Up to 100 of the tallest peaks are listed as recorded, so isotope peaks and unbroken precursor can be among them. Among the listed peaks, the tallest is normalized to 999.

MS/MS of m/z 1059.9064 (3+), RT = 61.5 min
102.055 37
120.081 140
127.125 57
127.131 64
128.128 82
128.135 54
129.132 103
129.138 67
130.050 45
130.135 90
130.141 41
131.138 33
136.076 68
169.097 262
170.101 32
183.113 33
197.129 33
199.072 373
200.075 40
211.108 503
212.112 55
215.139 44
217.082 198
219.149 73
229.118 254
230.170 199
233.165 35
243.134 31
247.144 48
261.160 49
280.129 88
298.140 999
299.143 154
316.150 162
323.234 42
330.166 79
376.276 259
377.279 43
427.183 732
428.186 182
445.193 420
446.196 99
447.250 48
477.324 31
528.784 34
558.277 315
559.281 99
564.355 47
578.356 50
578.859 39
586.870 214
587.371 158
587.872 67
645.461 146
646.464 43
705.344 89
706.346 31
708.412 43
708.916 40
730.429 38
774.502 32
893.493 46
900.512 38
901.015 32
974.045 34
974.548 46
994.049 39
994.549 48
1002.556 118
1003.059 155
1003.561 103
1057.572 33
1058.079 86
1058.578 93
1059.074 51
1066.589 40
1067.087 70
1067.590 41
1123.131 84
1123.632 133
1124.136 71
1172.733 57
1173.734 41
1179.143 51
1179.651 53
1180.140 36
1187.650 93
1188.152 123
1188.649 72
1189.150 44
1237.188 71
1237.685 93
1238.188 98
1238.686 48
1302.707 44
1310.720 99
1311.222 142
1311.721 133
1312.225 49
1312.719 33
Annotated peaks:
102.055,a1
120.081,imm F
127.125,tag reporter
127.131,tag reporter
128.128,tag reporter
128.135,tag reporter
129.132,tag reporter
129.138,tag reporter
130.135,tag reporter
130.141,tag reporter
131.138,tag reporter
199.072,int SE-H2O
200.075,int SE-H2O iso1
211.108,b2-H2O
212.112,b2-H2O iso1
215.139,int EI-CO
217.082,int SE
219.149,int FV-CO
229.118,b2
230.170,tag ion
233.165,int IF-CO
243.134,int EI
247.144,int FV
261.160,int IF
298.140,b3-H2O
299.143,b3-H2O iso1
316.150,b3
323.234,y3++
330.166,int SEI
376.276,y1
377.279,y1 iso1
427.183,b4-H2O
428.186,b4-H2O iso1
445.193,b4
446.196,b4 iso1
558.277,b5
559.281,b5 iso1
578.356,y7-NH3++
578.859,y7-NH3++ iso1
586.870,y7++
587.371,y7++ iso1
587.872,y7++ iso2
645.461,y3
646.464,y3 iso1
705.344,b6
706.346,b6 iso1
708.412,y9++
708.916,y9++ iso1
774.502,y4
900.512,y13++
901.015,y13++ iso1
974.045,y14++
974.548,y14++ iso1
994.049,y15-NH3++
994.549,y15-NH3++ iso1
1002.556,y15++
1003.059,y15++ iso1
1003.561,y15++ iso2
1057.572,y16-H2O++
1058.079,y16-NH3++
1058.578,y16-NH3++ iso1
1059.074,y16-NH3++ iso2
1066.589,y16++
1067.087,y16++ iso1
1067.590,y16++ iso2
1123.131,y17++
1123.632,y17++ iso1
1124.136,y17++ iso2
1172.733,y7
1173.734,y7 iso1
1179.143,y18-NH3++
1179.651,y18-NH3++ iso1
1187.650,y18++
1188.152,y18++ iso1
1188.649,y18++ iso2
1189.150,y18++ iso3
1237.188,y19++
1237.685,y19++ iso1
1238.188,y19++ iso2
1238.686,y19++ iso3
1310.720,y20++
1311.222,y20++ iso1
1311.721,y20++ iso2
1312.225,y20++ iso3
Shortlist: {"[Acetyl]-SVSEIFVELQGFLAAEQDIREEIRK[TMT6plex]": "secure, 99%"}
Mods: acetylation on the N-terminus and a TMT 6/10/11-plex tag on K25
Chemical formula: C139[13C]4H230N35[15N]O45
Calculated monoisotopic mass: 3176.6920 Da
Explained intensity: 91%
Protein: Translin (Tsn, Q62348)

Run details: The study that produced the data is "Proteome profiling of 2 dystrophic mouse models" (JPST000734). Sample: Mus musculus. The sample: strain: C57BL/6 background; material: tibialis anterior muscle; health: mixed: healthy and Duchenne muscular dystrophy models; time: 16 weeks of age; multiplexed genotypes: wild type, mdx, mdx52 (3 mice each); fraction: IEF fraction 23. Proteins were proteolysed with trypsin. Spectra from Q Exactive, fragmentation method HCD.